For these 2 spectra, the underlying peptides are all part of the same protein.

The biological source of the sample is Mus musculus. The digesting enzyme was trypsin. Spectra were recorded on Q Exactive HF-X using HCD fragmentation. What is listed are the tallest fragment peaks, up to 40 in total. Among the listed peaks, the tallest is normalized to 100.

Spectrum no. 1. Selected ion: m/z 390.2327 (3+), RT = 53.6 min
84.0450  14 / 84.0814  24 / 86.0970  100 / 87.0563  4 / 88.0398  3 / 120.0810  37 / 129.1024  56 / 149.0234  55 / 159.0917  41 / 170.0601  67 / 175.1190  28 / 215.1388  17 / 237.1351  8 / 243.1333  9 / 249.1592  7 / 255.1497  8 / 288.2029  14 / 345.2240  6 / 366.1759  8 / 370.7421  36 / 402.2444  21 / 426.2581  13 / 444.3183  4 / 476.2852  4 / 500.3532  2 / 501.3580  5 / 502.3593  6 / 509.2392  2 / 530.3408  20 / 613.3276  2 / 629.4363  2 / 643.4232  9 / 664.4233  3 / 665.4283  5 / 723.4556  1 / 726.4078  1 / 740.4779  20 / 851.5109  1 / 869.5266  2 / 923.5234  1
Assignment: WLEPLKNLR
Posterior probability: 99%
Lower-ranked matches: none found
Fragment assignments:
* 175.1190 = y(1)
* 288.2029 = y(2)
* 402.2444 = y(3)
* 530.3408 = y(4)
* 643.4232 = y(5)
* 740.4779 = y(6)
* 370.7421 = y(6)^2+
* 869.5266 = y(7)
* 723.4556 = y(6)-17
* 851.5109 = y(7)-18
* 426.2581 = y(7)-18^2+
* 215.1388 = int(LE-28)
* 243.1333 = int(LE)
* 84.0450 = Imm-E-18
* 84.0814 = Imm-K-17
* 86.0970 = Imm-L/I
* 87.0563 = Imm-N
* 159.0917 = Imm-W

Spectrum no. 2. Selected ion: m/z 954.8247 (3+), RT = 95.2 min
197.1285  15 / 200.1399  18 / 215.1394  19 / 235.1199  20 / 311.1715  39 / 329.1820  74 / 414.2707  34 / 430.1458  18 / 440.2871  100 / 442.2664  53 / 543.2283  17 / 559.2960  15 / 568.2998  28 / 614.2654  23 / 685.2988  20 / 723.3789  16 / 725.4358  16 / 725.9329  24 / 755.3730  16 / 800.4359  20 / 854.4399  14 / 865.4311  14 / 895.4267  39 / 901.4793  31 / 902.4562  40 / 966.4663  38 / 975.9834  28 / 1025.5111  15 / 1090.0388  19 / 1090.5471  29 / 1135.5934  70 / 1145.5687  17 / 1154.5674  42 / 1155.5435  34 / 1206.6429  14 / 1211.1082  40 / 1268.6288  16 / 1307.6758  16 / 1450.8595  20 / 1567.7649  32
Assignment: LTNLLEEVFHVMETAPHTMTQPPVK
Posterior probability: 99%
Lower-ranked matches: none found
Fragment assignments:
* 440.2871 = y(4)
* 800.4359 = y(7)
* 901.4793 = y(8)
* 1135.5934 = y(10)
* 568.2998 = y(10)^2+
* 1206.6429 = y(11)
* 1307.6758 = y(12)
* 1567.7649 = y(14)
* 902.4562 = y(16)^2+
* 975.9834 = y(17)^2+
* 1025.5111 = y(18)^2+
* 1090.0388 = y(19)^2+
* 1154.5674 = y(20)^2+
* 1211.1082 = y(21)^2+
* 215.1394 = b(2)
* 329.1820 = b(3)
* 442.2664 = b(4)
* 559.2960 = y(10)-18^2+
* 197.1285 = b(2)-18
* 311.1715 = b(3)-18
* 414.2707 = a(4)
* 235.1199 = int(PH)
* 1090.5471 = y(19)^2+ isotope

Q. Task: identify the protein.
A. Protein virilizer homolog (Virma, A2AIV2).